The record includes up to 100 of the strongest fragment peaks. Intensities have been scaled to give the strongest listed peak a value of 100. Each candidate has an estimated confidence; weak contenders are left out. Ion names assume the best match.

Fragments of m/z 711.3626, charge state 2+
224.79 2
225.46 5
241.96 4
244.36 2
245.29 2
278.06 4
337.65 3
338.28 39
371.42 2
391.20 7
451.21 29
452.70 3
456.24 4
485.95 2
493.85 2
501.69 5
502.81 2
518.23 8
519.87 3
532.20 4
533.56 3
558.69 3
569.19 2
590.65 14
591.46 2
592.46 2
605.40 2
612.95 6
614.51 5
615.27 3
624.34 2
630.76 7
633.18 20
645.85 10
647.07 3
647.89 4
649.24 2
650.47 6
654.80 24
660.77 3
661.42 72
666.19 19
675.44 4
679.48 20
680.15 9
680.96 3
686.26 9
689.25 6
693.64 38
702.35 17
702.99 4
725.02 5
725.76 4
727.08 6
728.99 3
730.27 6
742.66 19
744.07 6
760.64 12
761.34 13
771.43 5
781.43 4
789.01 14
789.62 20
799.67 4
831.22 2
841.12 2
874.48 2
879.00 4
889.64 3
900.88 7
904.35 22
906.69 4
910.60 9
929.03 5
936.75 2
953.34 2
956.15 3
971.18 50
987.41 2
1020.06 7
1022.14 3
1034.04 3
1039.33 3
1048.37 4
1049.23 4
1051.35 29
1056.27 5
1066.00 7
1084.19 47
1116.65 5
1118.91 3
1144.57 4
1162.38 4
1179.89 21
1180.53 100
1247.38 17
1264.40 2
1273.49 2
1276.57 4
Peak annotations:
  241.96 b2
  338.28 y2
  451.21 y3
  518.23 b4
  590.65 y9²⁺
  633.18 b5
  645.85 y10-H2O²⁺
  654.80 y10²⁺
  661.42 y5
  702.35 parent-H2O²⁺
  761.34 b6
  789.62 y6
  904.35 y7
  953.34 b8-H2O
  971.18 b8
  1051.35 y8
  1084.19 b9
  1180.53 y9
  1247.38 b10
Interpretation: IQEM[Oxidation]DQPIIYR
Posterior probability: 0.99
Mods: oxidation on M4 | Chemical formula: C62H100N16O20S | Calculated mass: 1420.7021 Da | Precursor mass error: +6.0 ppm | Matched intensity: 55% | Bonds covered: 9 of 10 | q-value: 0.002 | Protein match: SNF2 family DNA or RNA helicase (C8U37_10916, A0A2T5IKA2) | Position in protein: 201-211 | Order not fixed by the main ion series: P7-I8

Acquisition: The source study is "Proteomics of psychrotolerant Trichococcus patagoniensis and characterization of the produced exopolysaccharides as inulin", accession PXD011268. Source organism: Trichococcus patagoniensis. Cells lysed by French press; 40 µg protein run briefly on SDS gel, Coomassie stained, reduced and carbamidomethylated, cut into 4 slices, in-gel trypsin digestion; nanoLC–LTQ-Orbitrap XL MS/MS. Sample conditions: strain: DSM 18806T; material: cells; treatment: growth at 0 °C; extract: French press lysate, in-gel tryptic digest; fraction: gel slice a. The protease here was trypsin. Fragmented using CID. The fragment scans are low resolution (about ±0.5 m/z).